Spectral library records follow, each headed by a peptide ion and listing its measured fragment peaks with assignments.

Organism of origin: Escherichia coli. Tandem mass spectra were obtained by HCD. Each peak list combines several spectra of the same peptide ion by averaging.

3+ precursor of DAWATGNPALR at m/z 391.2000
(120.081, 100); (127.050, 7); (129.103, 23); (130.066, 17); (130.086, 13)
(132.081, 12); (136.076, 40); (141.066, 13); (141.102, 8) "internal PA-CO"; (147.113, 16)
(149.023, 74); (156.077, 16); (157.134, 8); (158.094, 17) "y1-NH3"; (159.077, 49) "a2"
(159.092, 92) "immonium W"; (159.110, 16); (166.087, 25); (167.034, 7); (169.097, 11) "internal PA"
(170.060, 14); (173.092, 6) "internal AT"; (174.131, 8); (175.119, 66) "y1"; (187.071, 12) "b2"
(187.087, 10); (228.650, 33) "y4²⁺"; (230.128, 8); (249.124, 10); (268.645, 19)
(271.176, 9) "y2-NH3"; (283.143, 7) "internal NPA"; (288.203, 27) "y2"; (327.140, 7); (359.240, 38) "y3"
(439.267, 10) "y4-NH3"; (456.293, 88) "y4"; (627.357, 12) "y6"; (728.406, 11) "y7"; (799.438, 7) "y8"
Conf.: secure, 99%